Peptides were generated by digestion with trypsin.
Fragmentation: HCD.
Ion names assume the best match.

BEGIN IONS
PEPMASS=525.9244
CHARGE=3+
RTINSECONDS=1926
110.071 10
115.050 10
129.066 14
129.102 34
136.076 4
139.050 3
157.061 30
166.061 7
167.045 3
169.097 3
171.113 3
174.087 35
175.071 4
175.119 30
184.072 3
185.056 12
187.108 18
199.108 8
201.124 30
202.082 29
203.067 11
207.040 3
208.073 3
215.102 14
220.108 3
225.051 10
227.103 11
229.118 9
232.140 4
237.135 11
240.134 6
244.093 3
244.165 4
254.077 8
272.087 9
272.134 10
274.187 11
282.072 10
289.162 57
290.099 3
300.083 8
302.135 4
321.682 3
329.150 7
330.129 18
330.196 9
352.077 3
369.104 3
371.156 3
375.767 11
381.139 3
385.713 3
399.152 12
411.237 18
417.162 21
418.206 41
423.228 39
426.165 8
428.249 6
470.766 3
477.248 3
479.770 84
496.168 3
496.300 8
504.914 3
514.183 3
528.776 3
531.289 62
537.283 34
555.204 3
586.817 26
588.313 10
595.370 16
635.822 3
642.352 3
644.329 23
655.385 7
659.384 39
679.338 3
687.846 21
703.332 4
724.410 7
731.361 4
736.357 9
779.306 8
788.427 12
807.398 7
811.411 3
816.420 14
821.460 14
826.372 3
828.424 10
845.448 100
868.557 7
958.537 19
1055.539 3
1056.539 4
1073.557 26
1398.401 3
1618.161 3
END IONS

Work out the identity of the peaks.
  175.119 y(1)
  289.162 y(2)
  418.206 y(3)
  531.289 y(4)
  659.384 y(5)
  330.196 y(5) 2+
  788.427 y(6)
  845.448 y(7)
  423.228 y(7) 2+
  958.537 y(8)
  479.770 y(8) 2+
  1073.557 y(9)
  537.283 y(9) 2+
  586.817 y(10) 2+
  644.329 y(11) 2+
  687.846 y(12) 2+
  731.361 y(13) 2+
  202.082 b(2)
  272.134 y(2)-NH3
  642.352 y(5)-NH3
  321.682 y(5)-NH3 2+
  385.713 y(6)-H2O 2+
  828.424 y(7)-NH3
  470.766 y(8)-H2O 2+
  1055.539 y(9)-H2O
  1056.539 y(9)-NH3
  635.822 y(11)-NH3 2+
  679.338 y(12)-NH3 2+
  184.072 b(2)-H2O
  185.056 b(2)-NH3
  272.087 b(3)-NH3
  174.087 a(2)
  157.061 internal SS-H2O
  171.113 internal IG
  175.071 internal SS
  187.108 internal DV-CO
  201.124 internal DI-CO
  203.067 internal SD
  215.102 internal DV
  229.118 internal DI
  244.093 internal EN
  290.099 internal SSD
  302.135 internal SDV
  330.129 internal DVD
  417.162 internal SDVD
  428.249 internal IGEK

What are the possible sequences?
NSSDVDIGEKIENR (prob. 0.99)

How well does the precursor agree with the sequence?
Taking 525.9252 as the calculated m/z, the error equals -1.4 ppm.

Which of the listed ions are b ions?
b2.